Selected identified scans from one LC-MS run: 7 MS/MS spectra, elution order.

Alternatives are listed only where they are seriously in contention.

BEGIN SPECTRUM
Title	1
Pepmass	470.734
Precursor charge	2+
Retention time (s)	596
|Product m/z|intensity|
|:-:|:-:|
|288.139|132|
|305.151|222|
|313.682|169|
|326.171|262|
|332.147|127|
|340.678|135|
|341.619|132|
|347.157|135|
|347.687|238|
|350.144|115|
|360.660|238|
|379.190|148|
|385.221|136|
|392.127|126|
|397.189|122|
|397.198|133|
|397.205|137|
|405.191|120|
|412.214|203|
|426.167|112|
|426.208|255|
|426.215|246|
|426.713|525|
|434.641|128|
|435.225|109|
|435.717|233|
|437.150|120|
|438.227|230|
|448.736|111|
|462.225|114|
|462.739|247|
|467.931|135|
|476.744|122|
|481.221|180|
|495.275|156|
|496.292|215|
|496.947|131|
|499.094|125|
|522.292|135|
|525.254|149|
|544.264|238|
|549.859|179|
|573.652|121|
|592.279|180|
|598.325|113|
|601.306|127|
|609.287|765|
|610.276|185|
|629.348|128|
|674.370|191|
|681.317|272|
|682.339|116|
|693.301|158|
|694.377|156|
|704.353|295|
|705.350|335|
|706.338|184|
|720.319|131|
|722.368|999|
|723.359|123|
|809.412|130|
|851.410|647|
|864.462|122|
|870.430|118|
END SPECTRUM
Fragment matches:
mz,ion
544.26,y5
681.32,y6
809.41,y7
397.21,b3
609.29,b5
722.37,b6
851.41,b7
426.21,b7++
379.19,b3-H2O
704.35,b6-H2O
705.35,b6-NH3
694.38,a6
462.23,precursor-NH3++
326.17,internal PDI
350.14,internal HPD
Leading candidate: MKHPDIEA [very strong]
Modifications: none

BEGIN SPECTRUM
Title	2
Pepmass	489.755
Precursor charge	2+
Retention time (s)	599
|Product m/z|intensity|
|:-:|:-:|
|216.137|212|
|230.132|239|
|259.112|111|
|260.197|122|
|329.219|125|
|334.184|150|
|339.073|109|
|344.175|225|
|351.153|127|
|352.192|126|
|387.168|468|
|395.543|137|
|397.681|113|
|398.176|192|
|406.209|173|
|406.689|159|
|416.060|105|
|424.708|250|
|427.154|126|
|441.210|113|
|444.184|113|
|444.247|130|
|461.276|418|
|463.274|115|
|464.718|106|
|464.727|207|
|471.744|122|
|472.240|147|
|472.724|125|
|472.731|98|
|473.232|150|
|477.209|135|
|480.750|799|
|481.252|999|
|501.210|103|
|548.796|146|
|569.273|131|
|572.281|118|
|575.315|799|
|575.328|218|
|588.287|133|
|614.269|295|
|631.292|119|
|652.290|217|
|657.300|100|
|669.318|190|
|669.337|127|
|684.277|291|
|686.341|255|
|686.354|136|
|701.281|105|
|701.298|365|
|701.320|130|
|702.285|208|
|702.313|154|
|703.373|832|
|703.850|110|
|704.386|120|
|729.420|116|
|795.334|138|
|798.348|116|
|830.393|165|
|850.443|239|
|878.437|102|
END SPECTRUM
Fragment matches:
mz,ion
260.20,y2
461.28,y4
575.32,y5
703.37,y6
352.19,y6++
850.44,y7
329.22,y3-H2O
444.25,y4-NH3
686.34,y6-NH3
387.17,b3-NH3
501.21,b4-NH3
614.27,b5-H2O
701.30,b6-H2O
702.29,b6-NH3
480.75,precursor-H2O++
444.18,internal QNNS
Leading candidate: QFQNNSKL [very strong]
Modifications: none

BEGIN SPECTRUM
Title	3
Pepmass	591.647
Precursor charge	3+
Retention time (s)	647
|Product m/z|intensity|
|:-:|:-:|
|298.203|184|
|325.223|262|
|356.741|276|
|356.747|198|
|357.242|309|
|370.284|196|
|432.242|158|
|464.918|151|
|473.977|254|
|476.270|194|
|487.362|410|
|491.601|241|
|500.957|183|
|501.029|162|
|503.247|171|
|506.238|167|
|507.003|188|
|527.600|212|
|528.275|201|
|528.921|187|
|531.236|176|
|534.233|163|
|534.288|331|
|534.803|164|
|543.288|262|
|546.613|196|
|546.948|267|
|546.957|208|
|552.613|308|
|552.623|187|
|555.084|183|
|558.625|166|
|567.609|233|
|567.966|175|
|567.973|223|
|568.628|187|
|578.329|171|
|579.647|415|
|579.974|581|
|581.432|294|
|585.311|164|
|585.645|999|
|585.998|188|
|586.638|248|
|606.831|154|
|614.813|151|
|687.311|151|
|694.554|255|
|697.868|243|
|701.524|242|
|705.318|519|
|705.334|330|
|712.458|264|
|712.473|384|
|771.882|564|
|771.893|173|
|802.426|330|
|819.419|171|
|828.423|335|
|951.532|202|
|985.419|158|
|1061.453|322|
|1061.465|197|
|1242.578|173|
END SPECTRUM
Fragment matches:
mz,ion
487.36,y4
712.47,y6
356.74,y6++
534.80,y10++
578.33,y11++
606.83,y12++
567.97,y16+++
705.32,b7
1061.45,b11
531.24,b11++
771.88,b15++
828.42,b16++
687.31,b7-H2O
819.42,b16-H2O++
585.65,precursor-H2O+++
370.28,internal KKL
Leading candidate: ATEKMGSPGSDPQKKLV [strong]
Modifications: none

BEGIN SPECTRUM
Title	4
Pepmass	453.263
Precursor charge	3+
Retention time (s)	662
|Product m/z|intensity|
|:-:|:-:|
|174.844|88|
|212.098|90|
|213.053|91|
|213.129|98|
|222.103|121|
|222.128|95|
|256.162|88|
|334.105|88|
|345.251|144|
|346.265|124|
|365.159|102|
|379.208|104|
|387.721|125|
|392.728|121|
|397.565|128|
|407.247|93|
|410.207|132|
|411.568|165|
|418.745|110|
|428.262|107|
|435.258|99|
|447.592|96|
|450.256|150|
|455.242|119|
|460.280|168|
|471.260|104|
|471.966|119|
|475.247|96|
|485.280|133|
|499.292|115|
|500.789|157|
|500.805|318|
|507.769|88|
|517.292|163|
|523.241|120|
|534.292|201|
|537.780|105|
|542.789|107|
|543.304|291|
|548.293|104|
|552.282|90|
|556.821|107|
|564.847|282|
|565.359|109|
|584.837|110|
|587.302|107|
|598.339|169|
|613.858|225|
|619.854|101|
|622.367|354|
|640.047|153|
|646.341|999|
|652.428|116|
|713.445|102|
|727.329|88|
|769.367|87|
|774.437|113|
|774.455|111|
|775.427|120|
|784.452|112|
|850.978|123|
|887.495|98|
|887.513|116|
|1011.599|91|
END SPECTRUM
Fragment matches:
mz,ion
345.25,y3
460.28,y4
517.29,y5
646.34,y6
774.44,y7
387.72,y7++
887.51,y8
500.81,y9++
564.85,y10++
622.37,y11++
471.26,b4
222.13,y4-NH3++
499.29,y5-H2O
379.21,y7-NH3++
435.26,y8-H2O++
613.86,y11-NH3++
213.05,b2-NH3
548.29,b10-NH3++
447.59,precursor-NH3+++
Leading candidate: NDKLIKEGDVVK [very strong]
Modifications: none

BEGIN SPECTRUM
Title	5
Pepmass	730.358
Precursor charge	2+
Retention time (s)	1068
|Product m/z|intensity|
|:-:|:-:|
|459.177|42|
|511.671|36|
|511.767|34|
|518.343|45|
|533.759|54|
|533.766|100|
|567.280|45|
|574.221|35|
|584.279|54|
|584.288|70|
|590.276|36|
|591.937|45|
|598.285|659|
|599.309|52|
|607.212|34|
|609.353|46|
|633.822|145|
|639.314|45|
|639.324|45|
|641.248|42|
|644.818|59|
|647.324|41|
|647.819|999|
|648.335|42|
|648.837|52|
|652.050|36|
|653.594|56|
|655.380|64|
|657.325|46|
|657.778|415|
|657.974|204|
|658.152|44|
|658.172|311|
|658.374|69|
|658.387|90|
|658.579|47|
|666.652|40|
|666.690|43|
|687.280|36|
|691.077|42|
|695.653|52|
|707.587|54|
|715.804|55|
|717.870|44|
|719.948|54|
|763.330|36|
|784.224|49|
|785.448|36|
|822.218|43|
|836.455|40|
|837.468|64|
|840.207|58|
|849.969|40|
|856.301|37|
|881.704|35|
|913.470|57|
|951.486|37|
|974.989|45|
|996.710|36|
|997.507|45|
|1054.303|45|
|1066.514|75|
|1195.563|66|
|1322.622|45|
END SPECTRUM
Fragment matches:
mz,ion
836.46,b7
951.49,b8
1066.51,b9
533.76,b9++
1195.56,b10
598.29,b10++
647.82,b11++
639.31,b11-NH3++
Leading candidate: PRKPEEVDDEVF [strong]
Modifications: none

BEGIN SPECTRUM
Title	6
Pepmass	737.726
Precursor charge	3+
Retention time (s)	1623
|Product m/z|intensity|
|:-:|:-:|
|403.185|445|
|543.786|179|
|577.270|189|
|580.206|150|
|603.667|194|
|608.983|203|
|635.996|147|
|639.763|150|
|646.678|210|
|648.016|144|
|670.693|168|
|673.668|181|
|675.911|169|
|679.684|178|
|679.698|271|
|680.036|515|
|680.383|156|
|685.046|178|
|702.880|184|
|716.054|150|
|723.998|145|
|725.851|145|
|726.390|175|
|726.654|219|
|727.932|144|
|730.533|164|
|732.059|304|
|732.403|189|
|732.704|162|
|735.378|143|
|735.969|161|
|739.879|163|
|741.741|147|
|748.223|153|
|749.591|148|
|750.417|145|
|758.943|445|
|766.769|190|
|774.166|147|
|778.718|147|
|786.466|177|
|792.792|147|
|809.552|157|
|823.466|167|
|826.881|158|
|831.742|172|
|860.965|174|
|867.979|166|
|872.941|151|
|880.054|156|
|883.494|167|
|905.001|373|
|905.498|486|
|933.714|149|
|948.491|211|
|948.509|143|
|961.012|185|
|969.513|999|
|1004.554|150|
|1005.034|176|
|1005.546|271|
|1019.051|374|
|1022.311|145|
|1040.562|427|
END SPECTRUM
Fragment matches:
mz,ion
786.47,y7
758.94,y13++
823.47,y14++
905.00,y15++
969.51,y16++
646.68,y16+++
1019.05,y17++
403.19,b4
1004.55,b17++
750.42,y13-NH3++
961.01,y16-NH3++
732.06,precursor-NH3+++
905.50,y15++ isotope
Leading candidate: SSVEYEPKEKTFDKILIAN [strong]
Modifications: none

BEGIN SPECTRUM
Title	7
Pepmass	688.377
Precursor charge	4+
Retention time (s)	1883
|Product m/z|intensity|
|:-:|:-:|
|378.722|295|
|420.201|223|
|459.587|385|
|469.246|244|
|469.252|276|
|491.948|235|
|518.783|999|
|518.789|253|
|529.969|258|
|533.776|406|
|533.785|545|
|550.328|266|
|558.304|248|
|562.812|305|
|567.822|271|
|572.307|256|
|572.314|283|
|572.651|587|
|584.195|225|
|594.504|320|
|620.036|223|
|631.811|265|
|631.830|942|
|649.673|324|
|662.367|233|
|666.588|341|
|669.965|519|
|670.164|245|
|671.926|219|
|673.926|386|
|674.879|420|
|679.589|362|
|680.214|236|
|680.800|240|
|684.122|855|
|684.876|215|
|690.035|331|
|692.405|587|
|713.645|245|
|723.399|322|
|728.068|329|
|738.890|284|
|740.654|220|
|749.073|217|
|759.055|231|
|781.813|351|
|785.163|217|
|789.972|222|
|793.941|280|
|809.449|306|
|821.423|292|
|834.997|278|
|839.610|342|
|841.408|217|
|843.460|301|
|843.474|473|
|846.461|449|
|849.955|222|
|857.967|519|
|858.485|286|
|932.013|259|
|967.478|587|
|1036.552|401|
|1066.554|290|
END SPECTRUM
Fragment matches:
mz,ion
723.40,y6
967.48,y8
1066.55,y9
533.78,y9++
809.45,y14++
857.97,y15++
572.31,y15+++
469.25,b8++
1036.55,b9
518.78,b9++
631.83,b11++
662.37,b6-NH3
558.30,b10-H2O++
684.12,precursor-NH3++++
550.33,internal PELPL
Leading candidate: SKGHRIEEVPELPLVVEDKVEGYK [strong]
Modifications: none

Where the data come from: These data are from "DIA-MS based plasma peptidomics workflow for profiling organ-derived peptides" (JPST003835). The sample was prepared from Mus musculus. Sample details: material: liver; extract: endogenous peptide extract. Measurement was carried out with no protease digestion. Measurements were performed with timsTOF HT as the instrument.